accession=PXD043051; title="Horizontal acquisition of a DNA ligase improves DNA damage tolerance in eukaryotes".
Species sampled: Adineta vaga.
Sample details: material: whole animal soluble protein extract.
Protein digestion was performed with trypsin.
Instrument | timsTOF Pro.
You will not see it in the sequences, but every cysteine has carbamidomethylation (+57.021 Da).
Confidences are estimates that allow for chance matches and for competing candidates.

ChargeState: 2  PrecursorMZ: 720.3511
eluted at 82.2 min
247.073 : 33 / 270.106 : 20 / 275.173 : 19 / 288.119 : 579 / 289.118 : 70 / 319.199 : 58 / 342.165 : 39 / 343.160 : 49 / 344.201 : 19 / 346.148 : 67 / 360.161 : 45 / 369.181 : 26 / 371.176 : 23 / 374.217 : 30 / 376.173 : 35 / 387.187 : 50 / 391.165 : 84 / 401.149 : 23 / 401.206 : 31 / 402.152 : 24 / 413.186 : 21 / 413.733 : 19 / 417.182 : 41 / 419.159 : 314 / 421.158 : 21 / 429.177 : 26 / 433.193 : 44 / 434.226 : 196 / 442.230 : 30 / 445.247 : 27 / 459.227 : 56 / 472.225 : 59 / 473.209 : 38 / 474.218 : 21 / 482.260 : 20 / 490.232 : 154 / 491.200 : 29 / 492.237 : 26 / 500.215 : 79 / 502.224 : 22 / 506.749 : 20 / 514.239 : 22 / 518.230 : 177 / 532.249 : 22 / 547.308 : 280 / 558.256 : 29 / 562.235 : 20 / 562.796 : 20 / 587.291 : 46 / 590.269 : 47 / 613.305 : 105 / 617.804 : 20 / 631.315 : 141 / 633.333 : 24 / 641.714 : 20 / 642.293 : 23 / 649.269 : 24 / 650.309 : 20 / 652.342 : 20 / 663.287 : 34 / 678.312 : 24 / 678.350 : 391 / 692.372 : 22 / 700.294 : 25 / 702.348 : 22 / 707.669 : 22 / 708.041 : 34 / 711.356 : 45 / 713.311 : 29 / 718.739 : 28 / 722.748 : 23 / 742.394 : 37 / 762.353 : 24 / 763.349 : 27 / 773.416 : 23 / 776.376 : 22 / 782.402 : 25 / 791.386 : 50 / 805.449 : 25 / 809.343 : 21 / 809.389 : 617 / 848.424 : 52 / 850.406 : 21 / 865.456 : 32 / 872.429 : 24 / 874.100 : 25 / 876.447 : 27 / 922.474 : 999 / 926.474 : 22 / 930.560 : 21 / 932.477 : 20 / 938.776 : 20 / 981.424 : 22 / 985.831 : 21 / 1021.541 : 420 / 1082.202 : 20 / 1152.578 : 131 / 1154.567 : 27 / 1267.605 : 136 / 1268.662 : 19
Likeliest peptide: TADMVLMMLDATK (confidence 99%)
Modified residues: none
Formula: C60H106N14O20S3
Monoisotopic mass: 1438.6870 Da
Cleavages seen: 9 of 12
Precursor neutral mass: 1438.688 Da
Stretches of unproven order: T1-A2, A11-K13
Fragment matches: 247.073: int. DM; 270.106: b3-H2O; 288.119: b3; 319.199: y3; 344.201: int. MVL; 360.161: int. MLD; 376.173: int. LMM; 391.165: a4; 401.149: b4-H2O; 401.206: int. LDAT; 417.182: int. ADMV; 419.159: b4; 434.226: y4; 459.227: int. DMVL; 490.232: a5; 491.200: int. MMLD; 500.215: b5-H2O; 518.230: b5; 547.308: y5; 613.305: b6-H2O; 631.315: b6; 678.350: y6; 762.353: b7; 791.386: y7-H2O; 809.389: y7; 922.474: y8; 1021.541: y9; 1152.578: y10; 1267.605: y11